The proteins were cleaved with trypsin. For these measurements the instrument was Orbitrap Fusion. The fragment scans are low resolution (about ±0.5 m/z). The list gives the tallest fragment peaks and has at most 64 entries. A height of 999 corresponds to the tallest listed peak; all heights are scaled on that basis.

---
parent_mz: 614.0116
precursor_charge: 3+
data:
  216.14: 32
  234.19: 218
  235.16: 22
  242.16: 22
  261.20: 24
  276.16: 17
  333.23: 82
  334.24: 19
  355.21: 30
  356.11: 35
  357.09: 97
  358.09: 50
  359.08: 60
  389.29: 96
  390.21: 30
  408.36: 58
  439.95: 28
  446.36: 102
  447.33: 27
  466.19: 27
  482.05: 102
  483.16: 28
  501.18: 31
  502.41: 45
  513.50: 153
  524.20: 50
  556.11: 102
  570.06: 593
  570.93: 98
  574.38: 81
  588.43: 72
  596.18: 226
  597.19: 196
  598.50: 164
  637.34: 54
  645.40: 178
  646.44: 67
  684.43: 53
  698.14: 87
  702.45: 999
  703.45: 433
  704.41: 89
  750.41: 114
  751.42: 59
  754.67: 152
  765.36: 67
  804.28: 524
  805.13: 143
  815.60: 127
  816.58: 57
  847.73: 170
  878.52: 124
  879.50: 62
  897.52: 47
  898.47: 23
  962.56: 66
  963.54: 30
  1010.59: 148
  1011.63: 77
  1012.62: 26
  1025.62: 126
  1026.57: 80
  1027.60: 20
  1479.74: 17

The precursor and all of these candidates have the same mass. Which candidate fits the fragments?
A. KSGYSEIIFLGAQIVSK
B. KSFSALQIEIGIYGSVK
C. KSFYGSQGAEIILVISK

KSGYSEIIFLGAQIVSK, labeled A. Matching b and y ions: 22 for A, 8 for B and 6 for C.

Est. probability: 99%
Marked peaks: 234.19 (y2) | 333.23 (y3) | 446.36 (y4) | 574.38 (y5) | 645.40 (y6) | 702.45 (y7) | 815.60 (y8) | 962.56 (y9) | 482.05 (y9 2+) | 765.36 (b7) | 878.52 (b8) | 439.95 (b8 2+) | 1025.62 (b9) | 513.50 (b9 2+) | 570.06 (b10 2+) | 598.50 (b11 2+) | 698.14 (b13 2+) | 754.67 (b14 2+) | 804.28 (b15 2+) | 684.43 (y7-H2O) | 847.73 (b16 2+ or y16-H2O 2+) | 447.33 (y4 isotope) | 646.44 (y6 isotope) | 703.45 (y7 isotope) | 816.58 (y8 isotope) | 879.50 (b8 isotope) | 963.54 (y9 isotope) | 1026.57 (b9 isotope)